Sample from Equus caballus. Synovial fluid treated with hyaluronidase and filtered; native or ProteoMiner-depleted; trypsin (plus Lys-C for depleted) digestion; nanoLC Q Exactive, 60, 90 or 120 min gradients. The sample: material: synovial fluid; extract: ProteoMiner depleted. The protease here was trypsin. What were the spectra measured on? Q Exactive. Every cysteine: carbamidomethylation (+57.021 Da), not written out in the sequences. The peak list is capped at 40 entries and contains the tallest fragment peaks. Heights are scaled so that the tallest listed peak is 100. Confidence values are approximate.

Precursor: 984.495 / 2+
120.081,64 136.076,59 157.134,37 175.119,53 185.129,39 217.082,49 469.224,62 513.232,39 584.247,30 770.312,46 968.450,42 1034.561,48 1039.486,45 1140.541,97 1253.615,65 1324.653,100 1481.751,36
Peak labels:
mz,ion
175.119,y1 +R
469.224,y3 +YM
584.247,y4 +D
770.312,y6 +AD
968.450,y8 +VV
1039.486,y9 +A
1140.541,y10 +T
1253.615,y11 +L
1324.653,y12 +A
185.129,b2 +AI
1481.751,b16-H2O
157.134,a2
217.082,int(SE)
136.076,immonium Y
ID: AISESGVALTAVVADDYMR (near certain)
Calculated mass: 1966.9670 Da; Share of listed intensity explained: 83%; Backbone bonds with an ion: 10 of 18; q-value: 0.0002; Protein's organism: Equus caballus